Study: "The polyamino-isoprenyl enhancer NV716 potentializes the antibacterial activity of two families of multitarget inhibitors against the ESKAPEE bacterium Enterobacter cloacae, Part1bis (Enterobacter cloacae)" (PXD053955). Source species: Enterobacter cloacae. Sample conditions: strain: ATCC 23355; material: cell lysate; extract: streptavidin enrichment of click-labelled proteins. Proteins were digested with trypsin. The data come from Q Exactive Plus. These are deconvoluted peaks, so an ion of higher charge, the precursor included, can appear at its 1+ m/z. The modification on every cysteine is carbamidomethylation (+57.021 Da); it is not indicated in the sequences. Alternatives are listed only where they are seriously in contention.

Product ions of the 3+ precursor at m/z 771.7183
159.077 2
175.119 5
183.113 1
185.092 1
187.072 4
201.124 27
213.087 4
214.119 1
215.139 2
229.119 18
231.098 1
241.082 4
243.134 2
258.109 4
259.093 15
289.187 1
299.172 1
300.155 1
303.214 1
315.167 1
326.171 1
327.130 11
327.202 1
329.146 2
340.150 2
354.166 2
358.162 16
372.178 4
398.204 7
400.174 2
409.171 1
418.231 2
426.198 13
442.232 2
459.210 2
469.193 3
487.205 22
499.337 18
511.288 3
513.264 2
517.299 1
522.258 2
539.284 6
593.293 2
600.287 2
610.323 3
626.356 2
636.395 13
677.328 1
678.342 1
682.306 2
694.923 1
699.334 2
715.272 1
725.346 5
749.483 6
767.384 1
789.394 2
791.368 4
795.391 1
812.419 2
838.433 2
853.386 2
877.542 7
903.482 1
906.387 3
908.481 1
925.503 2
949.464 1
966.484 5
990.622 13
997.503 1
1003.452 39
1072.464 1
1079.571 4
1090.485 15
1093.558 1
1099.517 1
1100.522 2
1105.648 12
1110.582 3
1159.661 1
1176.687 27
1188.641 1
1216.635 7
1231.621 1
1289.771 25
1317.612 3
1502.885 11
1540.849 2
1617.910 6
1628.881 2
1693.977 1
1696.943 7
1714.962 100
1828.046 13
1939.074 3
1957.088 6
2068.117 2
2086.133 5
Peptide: GEALDNVLLAGGLSPDNCVEAAK
ID confidence: 99%
Alternative assignments: nothing close
Molecular formula: C97H161N27O36S; Precursor error: +0.5 ppm; Share of listed intensity explained: 19%; Backbone bonds with an ion: 14 of 22; Order taken from the database: G1-E2, L4-V7, P15-D16, A21-K23
Interpreted peaks: 159.077: a2; 187.072: b2; 201.124: y2-NH3; 258.109: b3; 289.187: y3; 418.231: y4; 517.299: y5; 677.328: y6; 682.306: b7-NH3; 699.334: b7; 791.368: y7; 795.391: b8-NH3; 812.419: b8; 908.481: b9-NH3; 925.503: b9; 1003.452: y9; 1072.464: y10-H2O; 1090.485: y10; 1093.558: b12-NH3; 1110.582: b12; 1317.612: y13